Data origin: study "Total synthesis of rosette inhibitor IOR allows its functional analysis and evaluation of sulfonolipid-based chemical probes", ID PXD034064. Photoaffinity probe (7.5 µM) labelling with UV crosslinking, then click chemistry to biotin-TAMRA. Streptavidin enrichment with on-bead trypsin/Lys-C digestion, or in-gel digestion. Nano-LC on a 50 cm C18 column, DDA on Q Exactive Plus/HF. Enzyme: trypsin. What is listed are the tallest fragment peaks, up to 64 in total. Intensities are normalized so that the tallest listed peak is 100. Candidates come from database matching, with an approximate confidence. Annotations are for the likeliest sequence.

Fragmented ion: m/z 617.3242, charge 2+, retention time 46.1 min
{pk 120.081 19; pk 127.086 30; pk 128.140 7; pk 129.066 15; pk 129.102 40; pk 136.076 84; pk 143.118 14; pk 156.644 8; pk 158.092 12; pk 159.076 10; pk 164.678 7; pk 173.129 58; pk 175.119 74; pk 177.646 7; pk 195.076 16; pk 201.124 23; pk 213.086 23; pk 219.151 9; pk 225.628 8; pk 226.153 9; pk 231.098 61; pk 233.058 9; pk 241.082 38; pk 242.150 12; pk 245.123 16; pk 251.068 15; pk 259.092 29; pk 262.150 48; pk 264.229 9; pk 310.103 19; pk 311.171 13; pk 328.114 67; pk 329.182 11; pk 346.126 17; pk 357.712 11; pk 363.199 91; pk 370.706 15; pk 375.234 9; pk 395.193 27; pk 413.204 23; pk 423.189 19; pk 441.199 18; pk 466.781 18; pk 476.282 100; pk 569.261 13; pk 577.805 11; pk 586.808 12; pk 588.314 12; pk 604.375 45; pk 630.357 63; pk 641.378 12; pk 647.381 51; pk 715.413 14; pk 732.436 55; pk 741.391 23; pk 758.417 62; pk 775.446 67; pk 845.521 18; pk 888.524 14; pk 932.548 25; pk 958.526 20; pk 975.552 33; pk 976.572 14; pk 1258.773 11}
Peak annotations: 158.09 y1-NH3+, 173.13 internal-SL-CO, 175.12 y1+, 201.12 internal-SL, 231.10 a2+, 241.08 b2-H2O+, 242.15 internal-LQ, 245.12 y2-NH3+, 259.09 b2+, 262.15 y2+, 311.17 internal-SLQ-H2O, 328.11 b3-H2O+, 329.18 internal-SLQ, 346.13 b3+, 363.20 y3+, 441.20 b4-H2O+, 476.28 y4+, 569.26 b5-H2O+, 630.36 y5-NH3+, 647.38 y5+, 758.42 y6-NH3+, 775.45 y6+, 888.52 y7+, 958.53 y8-NH3+, 975.55 y8+
Best candidate: EESLQK[+43.0058]LTSR
ID confidence: high
Modified residues: carbamylation on K6
Intensity explained: 58%
Bonds covered: 8 of 9
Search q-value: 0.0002
Measured neutral mass: 1232.634 Da
Order not shown by the fragments: none